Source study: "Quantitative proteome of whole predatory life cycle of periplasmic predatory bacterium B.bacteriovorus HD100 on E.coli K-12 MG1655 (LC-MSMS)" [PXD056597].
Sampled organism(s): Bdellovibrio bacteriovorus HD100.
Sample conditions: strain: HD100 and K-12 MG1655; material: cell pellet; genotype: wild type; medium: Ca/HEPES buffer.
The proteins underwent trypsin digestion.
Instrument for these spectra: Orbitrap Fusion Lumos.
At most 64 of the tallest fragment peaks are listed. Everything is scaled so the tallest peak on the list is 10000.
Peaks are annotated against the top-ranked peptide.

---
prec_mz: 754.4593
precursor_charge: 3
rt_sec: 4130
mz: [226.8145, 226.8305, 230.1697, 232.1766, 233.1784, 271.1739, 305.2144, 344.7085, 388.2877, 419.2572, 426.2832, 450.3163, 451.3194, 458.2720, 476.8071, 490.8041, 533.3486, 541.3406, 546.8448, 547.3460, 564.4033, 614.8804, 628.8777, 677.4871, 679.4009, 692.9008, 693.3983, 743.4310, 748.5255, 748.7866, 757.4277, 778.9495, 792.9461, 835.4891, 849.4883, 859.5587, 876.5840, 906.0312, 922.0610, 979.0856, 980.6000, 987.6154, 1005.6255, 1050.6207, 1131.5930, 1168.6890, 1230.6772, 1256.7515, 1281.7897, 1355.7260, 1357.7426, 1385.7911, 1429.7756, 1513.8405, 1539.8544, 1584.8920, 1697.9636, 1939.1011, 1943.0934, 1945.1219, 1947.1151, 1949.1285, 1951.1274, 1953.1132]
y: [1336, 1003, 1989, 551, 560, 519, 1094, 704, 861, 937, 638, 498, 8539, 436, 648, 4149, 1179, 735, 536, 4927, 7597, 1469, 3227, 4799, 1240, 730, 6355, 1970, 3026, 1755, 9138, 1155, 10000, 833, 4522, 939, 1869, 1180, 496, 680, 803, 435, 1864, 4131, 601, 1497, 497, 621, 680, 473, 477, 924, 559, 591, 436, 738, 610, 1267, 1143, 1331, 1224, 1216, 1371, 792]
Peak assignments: 451.3194 -> y1 +K[TMTpro], 564.4033 -> y2 +L, 677.4871 -> y3 +L, 748.5255 -> y4 +A, 876.5840 -> y5 +Q, 1005.6255 -> y6 +E, 1168.6890 -> y7 +Y, 922.0610 -> y10 2+ +K[TMTpro]EL, 419.2572 -> b1 +[TMTpro]-N, 426.2832 -> b2 2+ +K[TMTpro], 980.6000 -> b3 +E, 490.8041 -> b3 2+, 547.3460 -> b4 2+ +L, 1256.7515 -> b5 +Y, 628.8777 -> b5 2+, 1385.7911 -> b6 +E, 693.3983 -> b6 2+, 1513.8405 -> b7 +Q, 757.4277 -> b7 2+, 1584.8920 -> b8 +A, 792.9461 -> b8 2+, 1697.9636 -> b9 +L, 849.4883 -> b9 2+, 906.0312 -> b10 2+ +L, 859.5587 -> y5-NH3, 987.6154 -> y6-H2O, 748.7866 -> parent-NH3 3+, 305.2144 -> tag ion
Best hit: [TMTpro]-NK[TMTpro]ELYEQALLK[TMTpro]
Estimated confidence: 99%
Mods: a TMTpro tag on the N-terminus, a TMTpro tag on K2 and a TMTpro tag on K11
Chemical formula: C85[13C]21H176N18[15N]6O28
Calculated monoisotopic mass: 2260.3613 Da
Share of listed intensity explained: 70%
Cleavages seen: 10 of 10
Neutral mass: 2260.356 Da